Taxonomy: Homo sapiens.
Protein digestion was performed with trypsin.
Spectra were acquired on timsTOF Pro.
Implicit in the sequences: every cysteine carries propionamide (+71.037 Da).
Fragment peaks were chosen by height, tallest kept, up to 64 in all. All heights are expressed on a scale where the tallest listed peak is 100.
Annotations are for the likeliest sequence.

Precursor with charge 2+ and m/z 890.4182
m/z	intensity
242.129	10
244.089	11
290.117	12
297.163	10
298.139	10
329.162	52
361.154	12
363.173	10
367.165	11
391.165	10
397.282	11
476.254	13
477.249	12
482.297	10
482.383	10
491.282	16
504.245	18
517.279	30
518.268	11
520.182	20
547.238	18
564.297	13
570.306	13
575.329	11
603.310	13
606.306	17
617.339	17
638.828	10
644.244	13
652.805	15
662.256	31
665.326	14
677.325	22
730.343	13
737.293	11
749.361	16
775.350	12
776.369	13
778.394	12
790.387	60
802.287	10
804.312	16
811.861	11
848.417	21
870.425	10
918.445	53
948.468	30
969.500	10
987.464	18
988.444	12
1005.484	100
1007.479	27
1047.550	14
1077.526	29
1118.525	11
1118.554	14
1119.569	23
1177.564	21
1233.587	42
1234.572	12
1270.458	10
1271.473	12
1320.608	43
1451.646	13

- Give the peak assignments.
  y4+ 517.279
y6+ 790.387
y7+ 918.445
y8+ 1005.484
y9+ 1118.554
y10+ 1233.587
y11+ 1320.608
y12+ 1451.646
b3+ 329.162
b5+ 547.238
b6+ 662.256
b7+ 775.350
y8-H2O+ 987.464
y8-NH3+ 988.444
b6-H2O+ 644.244
internal WMSD 520.182

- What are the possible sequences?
  AAWMSDISQCVDNIR [almost certain, 99%]
Probable second peptide in the scan: GADFLVTEVENGGSLGSK/2 at m/z 890.44, with y5+ 491.282, b5+ 504.245, b6+ 603.310, y12+ 1177.564